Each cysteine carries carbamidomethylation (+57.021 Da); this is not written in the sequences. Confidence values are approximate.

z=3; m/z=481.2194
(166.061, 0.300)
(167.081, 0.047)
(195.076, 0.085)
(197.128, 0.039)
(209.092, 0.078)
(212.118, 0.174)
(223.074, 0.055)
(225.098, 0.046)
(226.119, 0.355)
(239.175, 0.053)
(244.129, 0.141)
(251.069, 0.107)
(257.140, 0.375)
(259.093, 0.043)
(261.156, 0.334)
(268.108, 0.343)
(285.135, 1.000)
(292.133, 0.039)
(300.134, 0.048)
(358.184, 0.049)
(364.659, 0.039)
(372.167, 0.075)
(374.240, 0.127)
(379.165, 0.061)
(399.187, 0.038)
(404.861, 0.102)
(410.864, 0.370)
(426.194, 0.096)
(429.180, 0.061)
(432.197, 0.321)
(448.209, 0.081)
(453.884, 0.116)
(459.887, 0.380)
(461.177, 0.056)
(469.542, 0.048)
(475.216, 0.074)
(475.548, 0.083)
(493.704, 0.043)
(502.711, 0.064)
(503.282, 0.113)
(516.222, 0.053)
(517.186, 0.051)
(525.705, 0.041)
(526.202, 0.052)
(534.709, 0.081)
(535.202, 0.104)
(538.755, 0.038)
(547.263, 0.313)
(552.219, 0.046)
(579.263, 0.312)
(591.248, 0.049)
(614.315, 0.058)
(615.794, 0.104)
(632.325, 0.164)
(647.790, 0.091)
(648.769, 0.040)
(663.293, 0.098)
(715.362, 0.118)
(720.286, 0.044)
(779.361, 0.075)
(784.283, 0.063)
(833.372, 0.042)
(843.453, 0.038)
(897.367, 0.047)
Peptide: FHSM(diox)KM(ox)EEINK
Estimated confidence: 0.90
Molecular formula: C60H96N16O21S2
From protein: DNA repair protein RAD50 (RAD50, Q92878)
Location: 1135-1145
Species: Homo sapiens
Residues whose order the peaks leave open: N10-K11
Identified fragments:
| m/z | ion |
|---|---|
| 261.156 | y2 |
| 374.240 | y3 |
| 503.282 | y4 |
| 632.325 | y5 |
| 779.361 | y6 |
| 579.263 | y9^2 |
| 647.790 | y10^2 |
| 432.197 | y10^3 |
| 285.135 | b2 |
| 372.167 | b3 |
| 535.202 | b4 |
| 663.293 | b5 |
| 534.709 | b8^2 |
| 591.248 | b9^2 |
| 244.129 | y2-17 |
| 614.315 | y5-18 |
| 715.362 | y6-64 |
| 843.453 | y7-64 |
| 547.263 | y9-64^2 |
| 615.794 | y10-64^2 |
| 517.186 | b4-18 |
| 525.705 | b8-18^2 |
| 526.202 | b8-17^2 |
| 257.140 | a2 |
| 459.887 | precursor-64^3 |
| 475.216 | precursor-18^3 |
| 475.548 | precursor-17^3 |
| 223.074 | SM(diox)-28 internal |
| 225.098 | HS internal |
| 251.069 | SM(diox) internal |
| 259.093 | EE internal |
| 292.133 | M(diox)K internal |
| 379.165 | SM(diox)K internal |
| 516.222 | HSM(diox)K internal |

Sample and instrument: The specimen is from Homo sapiens. Crosslinking mass spectrometry of purified recombinant human MRE11-RAD50-NBS1 (MRN) complex bound to DNA in the presence of ATM, to support cryo-EM structural models of DNA end sensing. One crosslinked gel sample was injected twice with two stepped collision energy settings. Digestion was done with trypsin. Instrument | Orbitrap Exploris 480. These are deconvoluted peaks, so an ion of higher charge, the precursor included, can appear at its 1+ m/z.